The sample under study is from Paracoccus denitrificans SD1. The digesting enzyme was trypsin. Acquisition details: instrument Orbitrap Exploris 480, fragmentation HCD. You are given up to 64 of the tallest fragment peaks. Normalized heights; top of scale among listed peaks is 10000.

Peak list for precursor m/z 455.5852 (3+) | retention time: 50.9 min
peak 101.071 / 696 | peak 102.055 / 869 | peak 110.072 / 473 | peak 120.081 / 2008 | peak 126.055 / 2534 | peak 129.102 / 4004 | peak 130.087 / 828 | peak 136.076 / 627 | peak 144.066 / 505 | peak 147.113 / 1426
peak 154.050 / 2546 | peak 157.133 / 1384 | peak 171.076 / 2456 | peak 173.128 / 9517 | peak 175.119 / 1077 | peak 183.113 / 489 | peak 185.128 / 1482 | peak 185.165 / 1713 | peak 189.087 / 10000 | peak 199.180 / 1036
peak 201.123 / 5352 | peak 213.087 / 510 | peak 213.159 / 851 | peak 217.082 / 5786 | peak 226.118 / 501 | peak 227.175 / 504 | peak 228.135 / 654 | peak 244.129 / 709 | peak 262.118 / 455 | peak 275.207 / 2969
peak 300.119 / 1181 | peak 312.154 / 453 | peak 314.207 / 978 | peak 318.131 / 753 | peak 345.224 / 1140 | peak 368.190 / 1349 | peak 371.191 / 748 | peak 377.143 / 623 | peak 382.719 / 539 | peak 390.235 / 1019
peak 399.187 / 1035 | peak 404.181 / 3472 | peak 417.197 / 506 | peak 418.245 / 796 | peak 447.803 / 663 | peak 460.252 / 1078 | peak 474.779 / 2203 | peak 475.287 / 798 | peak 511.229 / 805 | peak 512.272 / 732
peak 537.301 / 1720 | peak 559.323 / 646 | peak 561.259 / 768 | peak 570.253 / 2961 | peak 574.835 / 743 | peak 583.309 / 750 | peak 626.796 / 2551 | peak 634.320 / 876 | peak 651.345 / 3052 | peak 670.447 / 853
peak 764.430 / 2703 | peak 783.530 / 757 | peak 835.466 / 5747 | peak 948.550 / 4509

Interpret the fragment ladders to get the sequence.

Precursor record: m/z 455.5852 | charge 3+ | neutral mass 1363.734 Da.

Start at 19.018 (water plus a proton) and follow the y series from the C-terminus:
y1 147.113: +128.095 = K
y2 275.207: +128.094 = K
y3 390.235: +115.028 = D
y4 537.301: +147.066 = F
y5 651.345: +114.044 = N
y6 764.430: +113.085 = L/I
y7 835.466: +71.036 = A
y8 948.550: +113.084 = L/I
From the last y ion to the intact peptide (MH+): 416.19 = a gap that this step does not resolve

b ions: N-terminus first, starting mass one proton (1.007):
b2 217.082: +216.075 = a mass that would fit C + L/I, or D + T, or E + S
b3 318.131: +101.049 = T
b4 417.197: +99.066 = V

Putting the steps together: [gap 216.075]TVLALNFDKK. This is not a full sequence. Each L may be isoleucine.

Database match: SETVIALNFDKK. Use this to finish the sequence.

Gap 216.075 -> SE (216.075)
Whole peptide: calculated 1363.735 Da, measured 1363.734.

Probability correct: 0.99
Assigned peaks: 189.087 (a2), 173.128 (internal-TV-CO), 217.082 (b2), 835.466 (y7), 201.123 (internal-TV), 948.550 (y8), 129.102 (y1-H2O), 651.345 (y5), 275.207 (y2), 764.430 (y6), 474.779 (y8²⁺), 120.081 (imm. F), 537.301 (y4), 185.165 (internal-VI-CO), 185.128 (internal-IA), 147.113 (y1), 157.133 (internal-IA-CO), 300.119 (b3-H2O), 399.187 (b4-H2O), 390.235 (y3), 314.207 (internal-TVI), 634.320 (y5-NH3), 102.055 (imm. E), 213.159 (internal-VI), 130.087 (y1-NH3), 318.131 (b3), 583.309 (b6-H2O), 574.835 (y10²⁺), 512.272 (b5-H2O), 244.129 (internal-DK), 228.135 (internal-LN), 377.143 (internal-NFD), 382.719 (y6²⁺), 417.197 (b4), 183.113 (internal-TV-H2O), 262.118 (internal-NF)